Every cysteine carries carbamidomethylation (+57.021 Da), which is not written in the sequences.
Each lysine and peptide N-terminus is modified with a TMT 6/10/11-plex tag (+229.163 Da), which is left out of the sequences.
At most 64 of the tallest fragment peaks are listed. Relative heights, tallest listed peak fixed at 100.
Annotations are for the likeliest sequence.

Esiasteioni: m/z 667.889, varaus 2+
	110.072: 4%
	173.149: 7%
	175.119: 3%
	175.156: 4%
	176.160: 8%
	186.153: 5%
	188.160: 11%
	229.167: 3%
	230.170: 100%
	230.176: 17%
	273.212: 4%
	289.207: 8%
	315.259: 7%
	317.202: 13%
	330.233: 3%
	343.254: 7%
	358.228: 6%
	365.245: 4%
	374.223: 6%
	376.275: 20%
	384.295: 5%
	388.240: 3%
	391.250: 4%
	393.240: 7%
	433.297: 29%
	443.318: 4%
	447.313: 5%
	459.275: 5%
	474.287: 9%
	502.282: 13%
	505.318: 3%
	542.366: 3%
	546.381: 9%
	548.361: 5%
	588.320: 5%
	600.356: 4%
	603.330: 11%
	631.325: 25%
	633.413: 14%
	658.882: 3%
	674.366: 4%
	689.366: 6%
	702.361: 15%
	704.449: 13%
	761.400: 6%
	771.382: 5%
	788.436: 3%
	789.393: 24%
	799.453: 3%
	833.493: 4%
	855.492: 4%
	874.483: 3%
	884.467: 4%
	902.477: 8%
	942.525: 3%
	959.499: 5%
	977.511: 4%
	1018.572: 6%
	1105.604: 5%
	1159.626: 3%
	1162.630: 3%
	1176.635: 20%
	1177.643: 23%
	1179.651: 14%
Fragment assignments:
ion	m/z
y1	376.275
y2	433.297
y3	546.381
y4	633.413
y5	704.449
y6	833.493
y8	1018.572
b1	317.202
b2	374.223
b3	502.282
b4	631.325
b5	702.361
b6	789.393
b7	902.477
b8	959.499
b6-H2O	771.382
b7-H2O	884.467
a1	289.207
a3	474.287
a4	603.330
a5	674.366
a6	761.400
a7	874.483
precursor-H2O++	658.882
whole tag	230.170
Sequences that fit:
1) SGQEASIGK: 0.99
Elemental formula: C51[13C]8H101N13[15N]2O19
Calculated monoisotopic mass: 1333.7607 Da
Intensity explained: 60%
Bond coverage: 8 of 8
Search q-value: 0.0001
Measured neutral mass: 1333.763 Da

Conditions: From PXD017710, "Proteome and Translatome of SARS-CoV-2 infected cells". The biological material was derived from Homo sapiens. Experimental condition: run type: fraction series; material: cells; fraction: 3. Digest: trypsin. For these measurements the instrument was Q Exactive HF and fragmentation was done by HCD.